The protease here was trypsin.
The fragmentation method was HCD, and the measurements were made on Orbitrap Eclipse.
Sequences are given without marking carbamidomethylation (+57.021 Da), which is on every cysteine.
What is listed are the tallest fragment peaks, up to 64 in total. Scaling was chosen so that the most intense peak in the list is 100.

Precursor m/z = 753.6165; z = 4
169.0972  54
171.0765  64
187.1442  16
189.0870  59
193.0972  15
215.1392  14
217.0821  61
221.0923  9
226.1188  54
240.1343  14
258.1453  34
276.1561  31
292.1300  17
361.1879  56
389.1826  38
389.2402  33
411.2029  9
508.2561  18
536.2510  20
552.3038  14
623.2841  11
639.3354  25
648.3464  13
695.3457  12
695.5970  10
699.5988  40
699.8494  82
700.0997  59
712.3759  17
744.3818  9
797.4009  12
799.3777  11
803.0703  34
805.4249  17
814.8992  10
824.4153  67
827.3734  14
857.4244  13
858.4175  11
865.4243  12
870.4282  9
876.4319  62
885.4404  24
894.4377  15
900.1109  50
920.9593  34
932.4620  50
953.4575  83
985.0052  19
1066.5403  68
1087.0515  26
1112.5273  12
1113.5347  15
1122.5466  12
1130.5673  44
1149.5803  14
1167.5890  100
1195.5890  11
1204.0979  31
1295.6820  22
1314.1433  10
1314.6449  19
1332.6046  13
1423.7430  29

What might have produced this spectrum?
- TDPAGYFSGFKACSVGAKTLEANSYLEK, 99%

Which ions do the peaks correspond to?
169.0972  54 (internal PA)
171.0765  64 (?)
187.1442  16 (internal TL-28)
189.0870  59 (a2)
193.0972  15 (internal GY-28)
215.1392  14 (internal TL)
217.0821  61 (b2)
221.0923  9 (internal GY)
226.1188  54 (internal PAG)
240.1343  14 (?)
258.1453  34 (y2-18)
276.1561  31 (y2)
292.1300  17 (internal AGY)
361.1879  56 (?)
389.1826  38 (internal PAGY)
389.2402  33 (y3)
411.2029  9 (?)
508.2561  18 (?)
536.2510  20 (internal PAGYF)
552.3038  14 (y4)
623.2841  11 (internal PAGYFS)
639.3354  25 (y5)
648.3464  13 (y11^2)
695.3457  12 (?)
695.5970  10 (?)
699.5988  40 (y26^4)
699.8494  82 (y26^4 13C)
700.0997  59 (y26^4 13C2)
712.3759  17 (y13^2)
744.3818  9 (?)
797.4009  12 (?)
799.3777  11 (?)
803.0703  34 (y22^3)
805.4249  17 (y15^2)
814.8992  10 (?)
824.4153  67 (y7)
827.3734  14 (?)
857.4244  13 (y23^3)
858.4175  11 (?)
865.4243  12 (?)
870.4282  9 (?)
876.4319  62 (y24^3)
885.4404  24 (y16^2)
894.4377  15 (?)
900.1109  50 (y25^3)
920.9593  34 (y17^2)
932.4620  50 (y26^3)
953.4575  83 (y8)
985.0052  19 (y18^2)
1066.5403  68 (y9)
1087.0515  26 (y20^2)
1112.5273  12 (?)
1113.5347  15 (?)
1122.5466  12 (?)
1130.5673  44 (y21^2)
1149.5803  14 (y10-18)
1167.5890  100 (y10)
1195.5890  11 (y22-17^2)
1204.0979  31 (y22^2)
1295.6820  22 (y11)
1314.1433  10 (y24^2)
1314.6449  19 (y24^2 13C)
1332.6046  13 (?)
1423.7430  29 (y13)